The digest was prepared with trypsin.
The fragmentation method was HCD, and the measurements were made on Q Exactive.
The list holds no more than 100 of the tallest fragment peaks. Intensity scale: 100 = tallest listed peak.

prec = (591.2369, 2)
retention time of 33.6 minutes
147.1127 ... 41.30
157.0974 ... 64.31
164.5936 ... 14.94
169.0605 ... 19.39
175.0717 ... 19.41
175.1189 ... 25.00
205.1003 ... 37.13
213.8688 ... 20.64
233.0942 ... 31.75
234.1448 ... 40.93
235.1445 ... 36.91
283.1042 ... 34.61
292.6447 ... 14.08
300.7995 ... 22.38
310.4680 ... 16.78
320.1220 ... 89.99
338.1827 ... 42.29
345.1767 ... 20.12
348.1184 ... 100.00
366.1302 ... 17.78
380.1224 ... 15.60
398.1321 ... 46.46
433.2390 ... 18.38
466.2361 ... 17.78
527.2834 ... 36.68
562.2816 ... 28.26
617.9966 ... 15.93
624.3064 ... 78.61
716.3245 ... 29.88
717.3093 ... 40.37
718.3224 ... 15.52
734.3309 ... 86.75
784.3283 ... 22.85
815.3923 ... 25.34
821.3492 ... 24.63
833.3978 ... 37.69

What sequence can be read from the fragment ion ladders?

The precursor ion (m/z 591.2369, charge 2+) has a neutral mass of 1180.459 Da.

With water plus a proton (19.018) as the starting point, the y ladder from the C-terminus reads:
y1 175.1189: +156.1011 = R
y2 338.1827: +163.0638 = Y
y3 466.2361: +128.0534 = Q
y5 624.3064: +158.0703 = possibly A + S, or G + T
y6 784.3283: +160.0219 = C(+57.02)
Going from the last y ion to the whole peptide (MH+): 397.14 = an unread stretch

b ions: N-terminus first, starting mass one proton (1.007):
b? 169.0605: +168.0532 = an unread stretch
b? 283.1042: +114.0437 = N
b? 398.1321: +115.0279 = D

Result: <gap 168.0532>NDC[Carbamidomethyl]<gap 158.0703>QYR, incomplete where a mass is shown.

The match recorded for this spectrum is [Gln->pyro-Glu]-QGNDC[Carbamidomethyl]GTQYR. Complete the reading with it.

- [Gln->pyro-Glu]-QG: calculated 168.053, observed 168.0532
- GT: calculated 158.069, observed 158.0703
The whole peptide comes to 1180.457 Da, against 1180.459 measured.

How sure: 0.99
Fragment matches:
y5 624.3064
b4 398.1321
y2 338.1827
b3 283.1042
y1 175.1189
y6 784.3283
b2 169.0605
y3 466.2361
b4-H2O 380.1224